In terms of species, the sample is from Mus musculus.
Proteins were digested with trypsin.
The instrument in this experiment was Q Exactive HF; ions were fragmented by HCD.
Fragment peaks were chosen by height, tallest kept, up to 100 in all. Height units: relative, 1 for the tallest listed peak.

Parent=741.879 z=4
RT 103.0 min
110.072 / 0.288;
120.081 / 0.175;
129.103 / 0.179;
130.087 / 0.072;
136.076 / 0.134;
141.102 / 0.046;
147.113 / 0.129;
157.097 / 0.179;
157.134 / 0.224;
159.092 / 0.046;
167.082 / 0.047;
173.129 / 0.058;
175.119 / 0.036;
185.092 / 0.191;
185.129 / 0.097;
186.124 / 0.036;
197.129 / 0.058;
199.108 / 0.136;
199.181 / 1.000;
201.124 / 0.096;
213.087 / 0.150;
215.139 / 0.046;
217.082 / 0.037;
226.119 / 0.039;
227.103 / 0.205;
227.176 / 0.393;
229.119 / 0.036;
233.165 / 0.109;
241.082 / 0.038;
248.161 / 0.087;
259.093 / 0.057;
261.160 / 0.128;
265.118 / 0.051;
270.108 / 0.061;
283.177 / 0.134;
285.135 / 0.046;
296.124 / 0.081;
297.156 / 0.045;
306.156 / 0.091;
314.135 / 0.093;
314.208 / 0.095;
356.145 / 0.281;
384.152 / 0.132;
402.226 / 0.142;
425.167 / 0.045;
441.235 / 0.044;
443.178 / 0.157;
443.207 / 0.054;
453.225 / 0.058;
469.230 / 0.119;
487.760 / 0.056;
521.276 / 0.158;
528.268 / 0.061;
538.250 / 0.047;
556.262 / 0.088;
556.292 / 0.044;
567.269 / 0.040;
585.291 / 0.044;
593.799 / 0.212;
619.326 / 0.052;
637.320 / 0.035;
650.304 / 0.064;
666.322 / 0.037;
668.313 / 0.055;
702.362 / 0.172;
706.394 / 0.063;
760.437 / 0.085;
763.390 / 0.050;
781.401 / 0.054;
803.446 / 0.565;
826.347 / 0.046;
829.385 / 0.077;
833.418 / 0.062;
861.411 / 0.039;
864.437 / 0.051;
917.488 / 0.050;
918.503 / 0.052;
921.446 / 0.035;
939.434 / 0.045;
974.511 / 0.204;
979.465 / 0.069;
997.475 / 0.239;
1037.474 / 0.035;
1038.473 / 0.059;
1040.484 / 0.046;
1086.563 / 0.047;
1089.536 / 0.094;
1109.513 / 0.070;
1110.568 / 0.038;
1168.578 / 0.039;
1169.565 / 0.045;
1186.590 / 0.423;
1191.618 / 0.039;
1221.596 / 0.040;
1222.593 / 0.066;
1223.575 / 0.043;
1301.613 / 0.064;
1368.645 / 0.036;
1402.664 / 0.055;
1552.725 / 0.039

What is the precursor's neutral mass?
Result 2963.487 Da; calc: (m/z − 1.00728) × 4.

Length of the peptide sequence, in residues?
Peptide length = 27 residues.

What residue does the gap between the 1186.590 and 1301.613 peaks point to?
For a gap of 115.023, the match is aspartate (D), with residue mass 115.027.

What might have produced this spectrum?
#1 LISPEELPAHFGGTLTDPDGNPK(cam)C(cam)LTK [strong]

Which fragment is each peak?
- y1 +K, 147.113
- y2 +T, 248.161
- y4 +C(cam)L, 521.276
- y5 +K(cam), 706.394
- y6 +P, 803.446
- y6(2+), 402.226
- y7 +N, 917.488
- y8 +G, 974.511
- y8(2+), 487.760
- y9 +D, 1089.536
- y10 +P, 1186.590
- y10(2+), 593.799
- y11 +D, 1301.613
- y12 +T, 1402.664
- b2 +LI, 227.176
- b3 +S, 314.208
- y1-H2O, 129.103
- y1-NH3, 130.087
- y10-H2O, 1168.578
- y10-NH3, 1169.565
- y10-NH3(2+), 585.291
- a2, 199.181
- int. SP-CO, 157.097
- int. SP-H2O, 167.082
- int. IS-CO, 173.129
- int. SP, 185.092
- int. TL-H2O, 197.129
- int. PE-CO, 199.108
- int. IS, 201.124
- int. DP, 213.087
- int. TL, 215.139
- int. TD, 217.082
- int. PE, 227.103
- int. EE-H2O, 241.082
- int. EE, 259.093
- int. PDG, 270.108
- int. PK(cam), 283.177
- int. HF, 285.135
- int. SPE-H2O, 296.124
- int. PAH, 306.156
- int. SPE, 314.135
- int. PEE, 356.145
- int. PDGN, 384.152
- int. SPEE, 443.178
- int. PK(cam)C(cam), 443.207
- int. PAHF, 453.225
- int. PEEL, 469.230
- int. PK(cam)C(cam)L, 556.292
- int. PAHFGG, 567.269
- int. PEELPA, 637.320
- int. PDGNPK(cam), 666.322
- Imm-H, 110.072
- Imm-F, 120.081